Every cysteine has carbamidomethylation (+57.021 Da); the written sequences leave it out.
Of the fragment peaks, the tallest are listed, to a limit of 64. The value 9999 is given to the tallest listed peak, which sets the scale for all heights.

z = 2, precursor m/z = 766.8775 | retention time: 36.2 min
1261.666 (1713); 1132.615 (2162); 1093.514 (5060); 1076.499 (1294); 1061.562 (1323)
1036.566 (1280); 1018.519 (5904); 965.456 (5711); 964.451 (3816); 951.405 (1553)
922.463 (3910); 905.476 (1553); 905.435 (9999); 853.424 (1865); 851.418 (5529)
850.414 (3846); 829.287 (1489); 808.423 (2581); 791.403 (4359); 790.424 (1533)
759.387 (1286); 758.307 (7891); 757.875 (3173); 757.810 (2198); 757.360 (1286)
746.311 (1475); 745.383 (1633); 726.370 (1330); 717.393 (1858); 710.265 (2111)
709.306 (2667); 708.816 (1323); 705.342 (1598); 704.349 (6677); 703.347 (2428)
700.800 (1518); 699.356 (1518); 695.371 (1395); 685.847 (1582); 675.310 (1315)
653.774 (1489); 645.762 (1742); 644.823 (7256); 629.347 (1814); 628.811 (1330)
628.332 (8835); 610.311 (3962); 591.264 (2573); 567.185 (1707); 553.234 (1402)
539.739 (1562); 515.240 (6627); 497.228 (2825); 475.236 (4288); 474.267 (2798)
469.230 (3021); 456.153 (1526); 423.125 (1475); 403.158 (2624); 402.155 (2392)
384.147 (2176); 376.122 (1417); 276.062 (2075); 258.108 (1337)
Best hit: no confident match

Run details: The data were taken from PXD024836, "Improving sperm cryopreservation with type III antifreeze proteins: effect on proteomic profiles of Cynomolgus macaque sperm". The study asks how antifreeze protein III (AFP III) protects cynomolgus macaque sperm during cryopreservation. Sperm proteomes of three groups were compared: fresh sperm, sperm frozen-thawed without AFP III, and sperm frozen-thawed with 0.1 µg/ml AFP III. Experimental condition: organism: Macaca fascicularis; material: sperm. Proteins were cut into peptides with trypsin. The instrument in this experiment was timsTOF Pro.